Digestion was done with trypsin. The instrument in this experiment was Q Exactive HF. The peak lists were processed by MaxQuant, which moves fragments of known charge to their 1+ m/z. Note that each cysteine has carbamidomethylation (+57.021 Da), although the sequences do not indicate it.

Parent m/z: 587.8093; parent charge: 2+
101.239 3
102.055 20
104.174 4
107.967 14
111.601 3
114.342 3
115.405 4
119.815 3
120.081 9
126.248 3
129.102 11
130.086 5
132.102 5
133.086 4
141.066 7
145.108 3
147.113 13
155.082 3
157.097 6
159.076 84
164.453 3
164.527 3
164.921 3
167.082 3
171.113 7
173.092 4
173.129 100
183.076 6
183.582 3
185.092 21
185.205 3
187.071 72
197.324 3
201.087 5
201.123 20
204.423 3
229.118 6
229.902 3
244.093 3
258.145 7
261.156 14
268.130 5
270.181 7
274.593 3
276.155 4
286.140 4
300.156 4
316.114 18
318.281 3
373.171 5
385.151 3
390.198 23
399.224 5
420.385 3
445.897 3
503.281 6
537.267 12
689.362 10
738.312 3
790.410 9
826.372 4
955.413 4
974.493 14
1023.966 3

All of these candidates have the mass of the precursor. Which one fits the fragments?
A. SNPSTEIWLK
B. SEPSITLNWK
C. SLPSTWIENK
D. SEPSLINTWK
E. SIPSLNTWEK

Candidate C, SLPSTWIENK.

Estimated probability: 0.99
Ions assigned: 102.055 Imm-E; 129.102 y1-H2O; 130.086 y1-NH3; 147.113 y1; 173.129 a2; 201.123 b2; 261.156 y2; 268.130 internal PST-H2O; 270.181 a3; 286.140 internal PST; 373.171 y3-NH3; 390.198 y3; 399.224 internal LPST; 503.281 y4; 689.362 y5; 790.410 y6; 974.493 y8